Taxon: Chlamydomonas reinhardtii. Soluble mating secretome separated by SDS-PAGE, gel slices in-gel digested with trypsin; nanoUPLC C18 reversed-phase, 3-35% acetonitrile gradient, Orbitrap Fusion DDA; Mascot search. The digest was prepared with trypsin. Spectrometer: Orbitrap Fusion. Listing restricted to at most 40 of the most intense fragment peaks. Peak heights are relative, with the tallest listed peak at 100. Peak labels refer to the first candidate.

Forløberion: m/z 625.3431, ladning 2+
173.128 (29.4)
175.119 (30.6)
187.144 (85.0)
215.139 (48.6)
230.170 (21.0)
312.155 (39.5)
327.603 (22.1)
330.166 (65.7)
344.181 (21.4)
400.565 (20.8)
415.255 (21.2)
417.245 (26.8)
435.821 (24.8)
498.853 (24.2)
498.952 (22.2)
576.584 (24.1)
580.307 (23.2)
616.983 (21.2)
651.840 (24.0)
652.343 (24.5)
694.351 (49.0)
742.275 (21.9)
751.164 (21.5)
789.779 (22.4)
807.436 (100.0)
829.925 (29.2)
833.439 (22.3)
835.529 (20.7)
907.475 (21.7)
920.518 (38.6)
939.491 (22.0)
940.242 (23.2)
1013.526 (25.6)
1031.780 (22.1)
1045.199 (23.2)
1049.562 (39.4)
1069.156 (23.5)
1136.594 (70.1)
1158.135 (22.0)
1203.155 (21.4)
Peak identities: 175.119 -> y1; 417.245 -> y3; 580.307 -> y4; 694.351 -> y5; 807.436 -> y6; 920.518 -> y7; 1049.562 -> y8; 1136.594 -> y9; 330.166 -> b3; 833.439 -> b7; 312.155 -> b3-H2O; 173.128 -> a2
What it could be:
* ISEIINYLER: 99%
PTMs: none | Chemical formula: C56H92N14O18 | Theoretical neutral mass: 1248.6714 Da | Precursor error: +0.2 ppm | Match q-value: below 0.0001 | Source protein: Dynein regulatory complex subunit 3 (DRC3, A8IVX2) | Residues: 498-507 | Species: Chlamydomonas reinhardtii | Residues whose order the peaks leave open: L8-E9